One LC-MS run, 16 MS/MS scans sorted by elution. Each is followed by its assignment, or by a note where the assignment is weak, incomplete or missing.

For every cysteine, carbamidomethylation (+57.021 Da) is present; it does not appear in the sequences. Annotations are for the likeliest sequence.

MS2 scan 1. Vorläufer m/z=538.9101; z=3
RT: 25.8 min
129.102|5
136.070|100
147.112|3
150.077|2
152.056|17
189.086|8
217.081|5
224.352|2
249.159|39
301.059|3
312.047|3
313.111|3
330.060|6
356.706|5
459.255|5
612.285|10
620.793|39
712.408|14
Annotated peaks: y1-H2O at 129.102; y1 at 147.112; a2 at 249.159; y6^2+ at 356.706; y4 at 459.255; y11-H3PO4^2+ at 620.793; y6 at 712.408
Best hit: YISENES(+79.97)PRPSQK
Confidence in the match: favoured, 70%
Other possibilities: YIS(+79.97)ENESPRPSQK (outside chance, 15%)
Too few site-determining ions to place the modification firmly.

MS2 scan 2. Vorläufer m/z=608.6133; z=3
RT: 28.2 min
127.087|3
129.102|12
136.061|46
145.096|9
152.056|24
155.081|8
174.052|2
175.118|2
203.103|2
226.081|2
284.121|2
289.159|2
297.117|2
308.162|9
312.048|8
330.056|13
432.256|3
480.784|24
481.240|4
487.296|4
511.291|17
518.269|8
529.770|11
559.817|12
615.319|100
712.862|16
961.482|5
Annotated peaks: a2 at 145.096; b2-H2O at 155.081; y1 at 175.118; b3-H2O at 284.121; y2 at 289.159; y6^2+ at 308.162; y5 at 518.269; y6 at 615.319; y14-H3PO4^2+ at 712.862
Best hit: ATEGQGS(+79.97)EQKIPGATNR
Confidence in the match: favoured, 70%
Other possibilities: AT(+79.97)EGQGSEQKIPGATNR (outside chance, 20%)
Too few site-determining ions to place the modification firmly.

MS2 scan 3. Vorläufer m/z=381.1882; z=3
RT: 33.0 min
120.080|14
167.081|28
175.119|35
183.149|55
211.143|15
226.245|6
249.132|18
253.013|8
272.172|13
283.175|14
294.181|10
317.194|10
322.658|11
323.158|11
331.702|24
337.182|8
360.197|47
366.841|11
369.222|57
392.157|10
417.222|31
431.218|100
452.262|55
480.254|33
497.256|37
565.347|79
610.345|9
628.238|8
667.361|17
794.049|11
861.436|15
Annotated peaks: y1 at 175.119; a2 at 183.149; b2 at 211.143; y4^2+ at 249.132; y3 at 360.197; y8-H3PO4^2+ at 417.222; y4 at 497.256; y5 at 610.345; y6 at 667.361
Best hit: LPS(+79.97)PGLHGQR
Confidence in the match: secure, 99%
Other possibilities: n/a
Molecular formula: C46H77N16O16P
Order not shown by the fragments: L1-P2, S3-P4, G8-Q9

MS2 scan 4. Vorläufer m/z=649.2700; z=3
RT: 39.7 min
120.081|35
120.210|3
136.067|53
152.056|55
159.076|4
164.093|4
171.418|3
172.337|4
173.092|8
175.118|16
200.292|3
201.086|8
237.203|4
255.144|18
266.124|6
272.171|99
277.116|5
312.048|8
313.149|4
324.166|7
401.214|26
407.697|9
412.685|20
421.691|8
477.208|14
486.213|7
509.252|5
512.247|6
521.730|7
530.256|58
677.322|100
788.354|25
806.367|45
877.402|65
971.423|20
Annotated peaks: imm. F at 120.081; EA-CO internal at 173.092; y1 at 175.118; EA internal at 201.086; y2-NH3 at 255.144; HQ internal at 266.124; y2 at 272.171; EF internal at 277.116; b3 at 324.166; y3 at 401.214; b8-H3PO4^2+ at 421.691; b9-H3PO4^2+ at 486.213; y4-H2O at 512.247; b10-H3PO4^2+ at 521.730; y4 at 530.256; y5 at 677.322; y6-H2O at 788.354; y6 at 806.367; y7 at 877.402; b9-H3PO4 at 971.423
Best hit: VSHQGYS(+79.97)TEAEFEEPR
Confidence in the match: probable, 85%
Other possibilities: VSHQGYST(+79.97)EAEFEEPR (outside chance, 15%)
Too few site-determining ions to place the modification firmly.
Molecular formula: C80H117N22O33P
Order not shown by the fragments: V1-H3, Q4-E9

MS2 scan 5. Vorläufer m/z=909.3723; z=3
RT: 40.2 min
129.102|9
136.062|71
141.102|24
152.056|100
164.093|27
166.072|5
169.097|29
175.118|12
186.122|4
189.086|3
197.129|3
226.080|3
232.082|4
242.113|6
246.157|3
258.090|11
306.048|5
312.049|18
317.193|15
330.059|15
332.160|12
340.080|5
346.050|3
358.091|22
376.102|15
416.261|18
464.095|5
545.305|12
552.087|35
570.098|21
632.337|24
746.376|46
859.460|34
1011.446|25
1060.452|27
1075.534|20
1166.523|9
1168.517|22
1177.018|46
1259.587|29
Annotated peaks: PA-CO internal at 141.102; PA internal at 169.097; y1 at 175.118; y2 at 246.157; b3-H2O at 258.090; y3 at 317.193; PAY internal at 332.160; y4 at 416.261; y5 at 545.305; y6 at 632.337; y7 at 746.376; y8 at 859.460; y19-H3PO4^2+ at 1011.446; y10 at 1075.534; y22-H3PO4^2+ at 1177.018; y12-H3PO4 at 1259.587
Best hit: GSMPAYSGNNM(+15.99)DKS(+79.97)DSELNSEVAAR
Confidence in the match: favoured, 75%
Other possibilities: GSMPAYS(+79.97)GNNM(+15.99)DKSDSELNSEVAAR (outside chance, 15%); GSMPAYSGNNM(+15.99)DKSDS(+79.97)ELNSEVAAR (outside chance, 5%)
Too few site-determining ions to place the modification firmly.

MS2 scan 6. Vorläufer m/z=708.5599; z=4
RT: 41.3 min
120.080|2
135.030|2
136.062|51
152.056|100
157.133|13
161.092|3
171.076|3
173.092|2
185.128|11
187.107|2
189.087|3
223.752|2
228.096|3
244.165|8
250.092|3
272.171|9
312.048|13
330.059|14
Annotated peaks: none made
Best hit: no reliable match

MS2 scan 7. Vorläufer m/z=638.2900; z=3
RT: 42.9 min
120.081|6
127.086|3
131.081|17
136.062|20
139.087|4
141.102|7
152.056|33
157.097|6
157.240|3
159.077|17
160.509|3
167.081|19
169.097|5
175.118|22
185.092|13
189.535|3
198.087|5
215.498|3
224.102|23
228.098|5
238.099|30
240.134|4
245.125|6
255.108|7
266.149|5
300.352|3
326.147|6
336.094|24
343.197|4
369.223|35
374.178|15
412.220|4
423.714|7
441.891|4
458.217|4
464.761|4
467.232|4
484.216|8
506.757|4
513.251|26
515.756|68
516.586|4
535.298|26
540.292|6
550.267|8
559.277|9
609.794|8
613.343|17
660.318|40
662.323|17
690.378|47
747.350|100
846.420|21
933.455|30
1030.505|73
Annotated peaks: imm. F at 120.081; a2 at 131.081; SP-CO internal at 157.097; b2 at 159.077; SP-H2O internal at 167.081; y1 at 175.118; SP internal at 185.092; b3-H3PO4 at 228.098; GALT internal at 343.197; y6^2+ at 374.178; y7^2+ at 423.714; y8-H2O^2+ at 458.217; y8^2+ at 467.232; b6-H3PO4 at 484.216; y9-H2O^2+ at 506.757; y4 at 513.251; y9^2+ at 515.756; y10-H2O^2+ at 550.267; y10^2+ at 559.277; y11^2+ at 609.794; y5 at 660.318; y6 at 747.350; y7 at 846.420; y8 at 933.455; y9 at 1030.505
Best hit: SAS(+79.97)QGALTSPSVSFSNHR
Confidence in the match: probable, 85%
Other possibilities: S(+79.97)ASQGALTSPSVSFSNHR (outside chance, 10%)
Too few site-determining ions to place the modification firmly.
Molecular formula: C76H122N25O31P
Order not shown by the fragments: S1-A2, S3-L7, S15-H17

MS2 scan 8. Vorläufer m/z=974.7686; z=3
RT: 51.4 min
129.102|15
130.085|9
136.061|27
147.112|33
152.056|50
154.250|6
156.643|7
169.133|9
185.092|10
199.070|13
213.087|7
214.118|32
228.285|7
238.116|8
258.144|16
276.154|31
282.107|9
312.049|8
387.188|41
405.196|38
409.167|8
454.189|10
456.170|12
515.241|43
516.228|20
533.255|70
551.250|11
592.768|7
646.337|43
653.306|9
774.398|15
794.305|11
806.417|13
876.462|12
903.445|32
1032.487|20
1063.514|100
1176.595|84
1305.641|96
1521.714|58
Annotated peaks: y1-H2O at 129.102; y1-NH3 at 130.085; y1 at 147.112; a2 at 213.087; VN internal at 214.118; y2-H2O at 258.144; y2 at 276.154; y3-H2O at 387.188; y3 at 405.196; b4 at 454.189; y4-H2O at 515.241; y4-NH3 at 516.228; y4 at 533.255; b5 at 551.250; y5 at 646.337; y6 at 774.398; b7 at 806.417; y7 at 903.445; y8 at 1032.487; b9 at 1063.514; b10 at 1176.595; b11 at 1305.641; b13 at 1521.714
Best hit: (-17.03)-QEVNPVRQEIESETTS(+79.97)EEQIQEEK
Confidence in the match: uncertain, 40%
Other possibilities: (-17.03)-QEVNPVRQEIESETT(+79.97)SEEQIQEEK (uncertain, 40%); (-17.03)-QEVNPVRQEIESET(+79.97)TSEEQIQEEK (outside chance, 10%)
Too few site-determining ions to place the modification firmly.

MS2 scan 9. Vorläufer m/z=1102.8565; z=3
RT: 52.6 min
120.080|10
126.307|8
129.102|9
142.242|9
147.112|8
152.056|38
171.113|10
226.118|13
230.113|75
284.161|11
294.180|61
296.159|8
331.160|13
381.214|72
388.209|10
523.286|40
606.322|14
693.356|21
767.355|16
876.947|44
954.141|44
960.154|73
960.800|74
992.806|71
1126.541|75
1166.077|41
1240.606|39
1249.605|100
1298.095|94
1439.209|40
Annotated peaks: imm. F at 120.080; y1-H2O at 129.102; y1 at 147.112; PQ internal at 226.118; b2 at 230.113; PVS internal at 284.161; y2 at 294.180; TPP internal at 296.159; b3 at 331.160; y3 at 381.214; y5 at 523.286; b6-H2O at 606.322; b7-H2O at 693.356; y7 at 767.355; y27^3+ at 992.806; y10 at 1126.541; y23-H3PO4^2+ at 1249.605
Best hit: TQTPPVSPAPQPTEERLPSS(+79.97)PVYEDAASFK
Confidence in the match: favoured, 65%
Other possibilities: TQTPPVSPAPQPTEERLPS(+79.97)SPVYEDAASFK (outside chance, 10%); TQTPPVSPAPQPT(+79.97)EERLPSSPVYEDAASFK (outside chance, 10%)
Too few site-determining ions to place the modification firmly.

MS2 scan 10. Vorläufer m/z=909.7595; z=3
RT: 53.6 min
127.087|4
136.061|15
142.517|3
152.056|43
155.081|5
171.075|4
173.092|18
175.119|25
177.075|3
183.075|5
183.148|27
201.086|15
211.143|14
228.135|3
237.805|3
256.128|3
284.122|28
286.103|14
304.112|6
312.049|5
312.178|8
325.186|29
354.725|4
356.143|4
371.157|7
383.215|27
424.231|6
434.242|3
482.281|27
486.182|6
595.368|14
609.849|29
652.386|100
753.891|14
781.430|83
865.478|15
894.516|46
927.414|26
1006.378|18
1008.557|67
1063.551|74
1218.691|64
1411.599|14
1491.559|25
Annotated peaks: a2 at 173.092; y1 at 175.119; b2-H2O at 183.075; PL-CO internal at 183.148; b2 at 201.086; PL internal at 211.143; LN internal at 228.135; b3-H2O at 284.122; TSD-H2O internal at 286.103; TSD internal at 304.112; y2 at 312.178; PLN internal at 325.186; PEE internal at 356.143; b4-H2O at 371.157; y3 at 383.215; y4 at 482.281; b5-H2O at 486.182; y5 at 595.368; y11^2+ at 609.849; y6 at 652.386; y7 at 781.430; y8 at 894.516; b9-H3PO4 at 927.414; y9 at 1008.557; y19-H3PO4^2+ at 1063.551; y11 at 1218.691; b13-H3PO4 at 1411.599; b13-H2O at 1491.559
Best hit: EATSDPSRT(+79.97)PEEEPLNLEGLVAHR
Confidence in the match: favoured, 70%
Other possibilities: EATSDPS(+79.97)RTPEEEPLNLEGLVAHR (outside chance, 25%)
Too few site-determining ions to place the modification firmly.

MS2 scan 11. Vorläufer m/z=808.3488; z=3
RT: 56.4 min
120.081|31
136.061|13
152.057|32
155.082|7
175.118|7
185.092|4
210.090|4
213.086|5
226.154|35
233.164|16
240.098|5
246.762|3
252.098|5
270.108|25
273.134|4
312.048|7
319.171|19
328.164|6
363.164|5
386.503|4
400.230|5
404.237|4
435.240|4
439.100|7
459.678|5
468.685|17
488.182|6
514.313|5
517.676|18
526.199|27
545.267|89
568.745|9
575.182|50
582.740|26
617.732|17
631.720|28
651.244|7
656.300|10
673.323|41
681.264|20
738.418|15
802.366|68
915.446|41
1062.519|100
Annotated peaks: imm. F at 120.081; PG internal at 155.082; y1 at 175.118; a2 at 185.092; b2 at 213.086; b3-H2O at 252.098; b3 at 270.108; y5^2+ at 273.134; y3 at 319.171; y6-H2O^2+ at 328.164; b9-H3PO4^2+ at 468.685; b5 at 488.182; b9^2+ at 517.676; b10-H3PO4^2+ at 526.199; y5 at 545.267; b10^2+ at 575.182; b11-H3PO4^2+ at 582.740; b11^2+ at 631.720; y6-NH3 at 656.300; y6 at 673.323; b12^2+ at 681.264; y7 at 802.366; y8 at 915.446; y9 at 1062.519
Best hit: DPGMSQS(+79.97)HNDLVFLEQPEGSR
Confidence in the match: favoured, 75%
Other possibilities: DPGMS(+79.97)QSHNDLVFLEQPEGSR (outside chance, 25%)
Too few site-determining ions to place the modification firmly.

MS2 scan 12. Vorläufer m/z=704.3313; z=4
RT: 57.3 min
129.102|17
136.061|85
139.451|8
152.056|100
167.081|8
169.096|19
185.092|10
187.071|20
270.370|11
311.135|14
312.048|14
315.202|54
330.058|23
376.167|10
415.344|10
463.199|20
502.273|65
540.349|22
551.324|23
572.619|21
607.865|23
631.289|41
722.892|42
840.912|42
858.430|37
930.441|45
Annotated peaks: y1-H2O at 129.102; b2-H2O at 167.081; PA internal at 169.096; b2 at 185.092; GE internal at 187.071; y3 at 315.202; PMF internal at 376.167; b4 at 463.199; y5 at 540.349; y10^2+ at 551.324; y11^2+ at 607.865; b6 at 631.289; y13^2+ at 722.892; y16-H3PO4^2+ at 858.430; b9 at 930.441
Best hit: SPMFPALGEAS(+79.97)SDDDLFQSAKPKPAK
Confidence in the match: uncertain, 50%
Other possibilities: SPMFPALGEASS(+79.97)DDDLFQSAKPKPAK (uncertain, 40%)
Too few site-determining ions to place the modification firmly.

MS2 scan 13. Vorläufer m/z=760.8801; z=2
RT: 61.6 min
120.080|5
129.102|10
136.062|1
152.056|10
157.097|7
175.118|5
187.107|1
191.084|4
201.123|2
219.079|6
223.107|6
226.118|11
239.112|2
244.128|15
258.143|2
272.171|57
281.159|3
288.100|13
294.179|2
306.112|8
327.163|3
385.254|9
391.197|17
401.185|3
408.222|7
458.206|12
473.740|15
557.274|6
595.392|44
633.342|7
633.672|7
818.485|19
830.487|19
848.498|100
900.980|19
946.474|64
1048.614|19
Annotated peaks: a2 at 129.102; b2 at 157.097; y1 at 175.118; VS internal at 187.107; SM-CO internal at 191.084; SL internal at 201.123; SM internal at 219.079; b3-H2O at 226.118; b3 at 244.128; y2 at 272.171; SMS-H2O internal at 288.100; SMS internal at 306.112; y3 at 385.254; y8^2+ at 473.740; b6-H2O at 557.274; y5 at 595.392; y8-H3PO4 at 848.498; y8 at 946.474; y10-H3PO4 at 1048.614
Best hit: GVSMSLPSS(+79.97)PLLPR
Confidence in the match: probable, 85%
Other possibilities: GVSMSLPS(+79.97)SPLLPR (outside chance, 15%)
Too few site-determining ions to place the modification firmly.
Molecular formula: C63H110N17O22PS
Order not shown by the fragments: G1-V2, M4-L6, P7-S9, P10-L11

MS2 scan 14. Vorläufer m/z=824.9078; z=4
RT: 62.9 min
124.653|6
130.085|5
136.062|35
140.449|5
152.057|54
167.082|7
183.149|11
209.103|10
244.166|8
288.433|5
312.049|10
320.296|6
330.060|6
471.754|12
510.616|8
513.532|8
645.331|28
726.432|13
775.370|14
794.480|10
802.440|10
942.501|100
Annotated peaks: b2 at 209.103; y8^2+ at 471.754; y5 at 645.331; y8 at 942.501
Best hit: AHLESLVASRPS(+79.97)PQPLAET(+79.97)PIPSLPEFPR
Confidence in the match: outside chance, 25%
Other possibilities: AHLES(+79.97)LVASRPSPQPLAET(+79.97)PIPSLPEFPR (outside chance, 10%); AHLES(+79.97)LVASRPS(+79.97)PQPLAETPIPSLPEFPR (outside chance, 10%); AHLESLVAS(+79.97)RPSPQPLAET(+79.97)PIPSLPEFPR (outside chance, 5%)
Too few site-determining ions to place the modification firmly.

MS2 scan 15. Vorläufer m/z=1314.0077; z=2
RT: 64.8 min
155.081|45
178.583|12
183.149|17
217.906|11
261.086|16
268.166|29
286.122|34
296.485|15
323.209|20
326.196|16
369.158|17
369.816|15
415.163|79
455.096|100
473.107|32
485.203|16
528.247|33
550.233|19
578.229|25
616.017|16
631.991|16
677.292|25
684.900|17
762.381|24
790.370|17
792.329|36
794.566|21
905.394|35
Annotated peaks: a2 at 183.149; b3 at 268.166; b5 at 528.247; a7 at 762.381; b7 at 790.370; b8 at 905.394
Best hit: LPGMEYVDGDFQCHTFDSS(+79.97)NVE
Confidence in the match: outside chance, 25%
Other possibilities: LPGMEYVDGDFQCHTFDS(+79.97)SNVE (outside chance, 20%); LPGMEYVDGDFQCHT(+79.97)FDSSNVE (outside chance, 10%); LPGMEY(+79.97)VDGDFQCHTFDSSNVE (outside chance, 5%)
Too few site-determining ions to place the modification firmly.

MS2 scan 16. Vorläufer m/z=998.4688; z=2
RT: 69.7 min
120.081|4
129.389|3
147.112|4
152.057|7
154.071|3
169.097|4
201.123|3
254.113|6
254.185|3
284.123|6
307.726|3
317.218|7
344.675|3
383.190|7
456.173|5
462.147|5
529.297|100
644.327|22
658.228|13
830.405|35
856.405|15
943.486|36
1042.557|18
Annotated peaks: y1 at 147.112; b2 at 201.123; PDA internal at 284.123; y3 at 317.218; PDAV internal at 383.190; y5 at 529.297; y6 at 644.327; y7 at 830.405; b9-H3PO4 at 856.405; y8 at 943.486; y9 at 1042.557
Best hit: ISVGSDS(+79.97)DLVIWDPDAVK
Confidence in the match: uncertain, 45%
Other possibilities: ISVGS(+79.97)DSDLVIWDPDAVK (uncertain, 40%)
Too few site-determining ions to place the modification firmly.

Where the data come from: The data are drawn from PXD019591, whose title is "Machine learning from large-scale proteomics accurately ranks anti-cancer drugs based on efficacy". The sample derives from Homo sapiens. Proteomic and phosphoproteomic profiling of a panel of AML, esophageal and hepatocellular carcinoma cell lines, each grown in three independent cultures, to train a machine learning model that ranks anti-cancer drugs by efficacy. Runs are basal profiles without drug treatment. Urea lysis, trypsin digestion, Oasis HLB desalting, TiO2 phosphopeptide enrichment; LC-MS/MS on Dionex UltiMate 3000 with Q Exactive Plus, 60 min gradient, data-dependent HCD acquisition. Digestion of the proteins employed trypsin. Instrument used: Q Exactive Plus.